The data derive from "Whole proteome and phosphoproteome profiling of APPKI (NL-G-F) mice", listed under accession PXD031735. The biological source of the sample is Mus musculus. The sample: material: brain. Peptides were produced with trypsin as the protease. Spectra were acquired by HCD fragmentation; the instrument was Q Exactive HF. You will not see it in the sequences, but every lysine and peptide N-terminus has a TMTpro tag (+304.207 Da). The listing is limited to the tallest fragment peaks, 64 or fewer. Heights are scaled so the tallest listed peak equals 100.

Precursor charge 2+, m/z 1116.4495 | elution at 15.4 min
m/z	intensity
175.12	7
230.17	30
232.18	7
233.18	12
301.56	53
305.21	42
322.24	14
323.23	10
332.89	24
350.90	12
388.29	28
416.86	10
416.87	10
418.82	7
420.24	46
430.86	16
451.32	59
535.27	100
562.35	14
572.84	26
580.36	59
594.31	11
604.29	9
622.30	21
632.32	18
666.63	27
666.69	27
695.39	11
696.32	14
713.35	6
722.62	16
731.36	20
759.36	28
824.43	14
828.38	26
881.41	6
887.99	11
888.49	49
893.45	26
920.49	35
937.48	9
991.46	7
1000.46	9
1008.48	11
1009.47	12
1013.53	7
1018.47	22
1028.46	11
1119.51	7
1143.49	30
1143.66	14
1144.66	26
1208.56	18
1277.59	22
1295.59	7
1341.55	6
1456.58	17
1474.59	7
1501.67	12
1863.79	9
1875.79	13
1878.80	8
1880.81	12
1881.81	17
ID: DDSHS[Phospho]AEDS[Phospho]EDEK
ID confidence: secure
Mods: phosphorylation on S5 and phosphorylation on S9; Formula: C71[13C]14H134N18[15N]4O43P2; Theoretical neutral mass: 2230.8801 Da; Error: +1.9 ppm; Share of listed intensity explained: 44%; Bond coverage: 8 of 12; Neutral mass: 2230.884 Da; Order not shown by the fragments: S5-S9
What each peak is: {"451.32": "y1", "580.36": "y2", "695.39": "y3", "824.43": "y4", "420.24": "b1", "535.27": "b2", "622.30": "b3", "759.36": "b4", "562.35": "y2-H2O", "893.45": "y5-H3PO4", "1008.48": "y6-H3PO4", "1208.56": "y8-H3PO4", "604.29": "b3-H2O", "828.38": "b5-H3PO4", "1028.46": "b7-H3PO4", "1143.49": "b8-H3PO4", "594.31": "a3", "731.36": "a4", "305.21": "intact tag"}